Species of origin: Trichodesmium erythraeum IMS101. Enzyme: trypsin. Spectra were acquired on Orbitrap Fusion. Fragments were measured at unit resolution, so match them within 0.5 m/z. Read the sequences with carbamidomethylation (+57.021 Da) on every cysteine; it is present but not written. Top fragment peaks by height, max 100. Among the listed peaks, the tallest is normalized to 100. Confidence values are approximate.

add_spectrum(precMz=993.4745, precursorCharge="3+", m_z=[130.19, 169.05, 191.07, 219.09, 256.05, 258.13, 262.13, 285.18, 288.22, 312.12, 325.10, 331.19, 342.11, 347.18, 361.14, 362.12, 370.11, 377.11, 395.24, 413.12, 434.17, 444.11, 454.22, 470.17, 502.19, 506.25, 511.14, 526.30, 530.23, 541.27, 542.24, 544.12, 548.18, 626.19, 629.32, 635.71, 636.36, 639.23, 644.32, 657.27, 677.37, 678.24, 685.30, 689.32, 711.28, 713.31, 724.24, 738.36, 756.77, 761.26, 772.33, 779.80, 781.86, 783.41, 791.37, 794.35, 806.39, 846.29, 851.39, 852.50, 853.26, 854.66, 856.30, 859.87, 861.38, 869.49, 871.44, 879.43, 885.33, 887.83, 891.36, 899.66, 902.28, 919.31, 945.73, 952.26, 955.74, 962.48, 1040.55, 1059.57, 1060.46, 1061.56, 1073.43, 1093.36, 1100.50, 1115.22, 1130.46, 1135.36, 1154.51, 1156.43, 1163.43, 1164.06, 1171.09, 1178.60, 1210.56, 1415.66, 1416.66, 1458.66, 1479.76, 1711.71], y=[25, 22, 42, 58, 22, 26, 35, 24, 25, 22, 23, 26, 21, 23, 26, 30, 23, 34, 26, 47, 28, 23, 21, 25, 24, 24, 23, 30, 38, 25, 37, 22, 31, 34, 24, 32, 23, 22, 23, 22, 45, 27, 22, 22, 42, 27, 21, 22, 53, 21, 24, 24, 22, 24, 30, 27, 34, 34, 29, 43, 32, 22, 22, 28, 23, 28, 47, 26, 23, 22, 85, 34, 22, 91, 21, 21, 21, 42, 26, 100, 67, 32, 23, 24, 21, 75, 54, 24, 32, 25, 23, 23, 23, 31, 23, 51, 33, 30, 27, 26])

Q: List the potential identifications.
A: M(+15.99)ATGEFICLLDHDDTLAPTALENSLSK
Conf.: 99%

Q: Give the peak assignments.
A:
mz,ion
191.07,a2
219.09,b2
347.18,y3
377.11,b4
434.17,y4
506.25,b5
530.23,y10²⁺ or y5-H2O
548.18,y5
677.37,y6
685.30,y19³⁺
738.36,a7 or y20³⁺
856.30,y16²⁺
861.38,y8
962.48,y9
1059.57,y10
1060.46,y10 M+1
1130.46,y11
1163.43,y21²⁺
1711.71,y16